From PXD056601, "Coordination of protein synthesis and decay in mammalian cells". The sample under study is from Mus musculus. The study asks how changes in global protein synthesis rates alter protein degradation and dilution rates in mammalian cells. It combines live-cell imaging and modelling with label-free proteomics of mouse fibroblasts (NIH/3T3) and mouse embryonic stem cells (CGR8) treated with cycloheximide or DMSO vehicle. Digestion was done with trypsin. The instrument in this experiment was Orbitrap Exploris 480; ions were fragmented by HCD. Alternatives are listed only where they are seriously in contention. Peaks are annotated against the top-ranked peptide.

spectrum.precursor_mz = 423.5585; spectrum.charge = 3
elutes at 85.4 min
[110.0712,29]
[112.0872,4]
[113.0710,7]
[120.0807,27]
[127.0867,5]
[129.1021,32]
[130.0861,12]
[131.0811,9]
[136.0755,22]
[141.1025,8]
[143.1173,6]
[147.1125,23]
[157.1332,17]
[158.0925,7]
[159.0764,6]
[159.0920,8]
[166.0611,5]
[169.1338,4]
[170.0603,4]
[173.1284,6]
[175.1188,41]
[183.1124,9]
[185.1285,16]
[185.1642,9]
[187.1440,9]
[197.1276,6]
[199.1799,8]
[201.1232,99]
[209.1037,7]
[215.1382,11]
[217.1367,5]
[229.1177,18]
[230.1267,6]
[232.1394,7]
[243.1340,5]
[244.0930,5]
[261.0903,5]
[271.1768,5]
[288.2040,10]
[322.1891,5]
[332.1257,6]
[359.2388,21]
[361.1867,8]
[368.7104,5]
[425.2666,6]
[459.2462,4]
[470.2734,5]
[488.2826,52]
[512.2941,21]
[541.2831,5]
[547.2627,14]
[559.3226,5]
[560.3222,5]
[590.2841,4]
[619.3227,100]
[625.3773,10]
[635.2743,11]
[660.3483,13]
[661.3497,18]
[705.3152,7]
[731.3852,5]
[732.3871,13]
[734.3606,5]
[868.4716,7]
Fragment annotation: {"y1 +R": 175.1188, "y2 +L": 288.2040, "y3 +H": 425.2666, "y4 +S": 512.2941, "y5 +L": 625.3773, "y7 +DQ": 868.4716, "b2 +GT": 159.0764, "y1-NH3": 158.0925, "y2-NH3": 271.1768, "y6-NH3++": 368.7104, "a2": 131.0811, "immonium H": 110.0712, "immonium R-NH3": 112.0872}
Candidate sequences: {"GTLEDQLSHLR": "very strong"}
Theoretical neutral mass: 1267.6521 Da
Precursor mass error: +1.3 ppm
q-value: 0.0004
Source protein: Alpha-actinin-1 (Actn1, Q7TPR4)
Location: 662-672
Taxon: Mus musculus
Peptide ends: one end was not made by the enzyme
Residues the ladder does not order: G1-T2, L3-E4, D5-Q6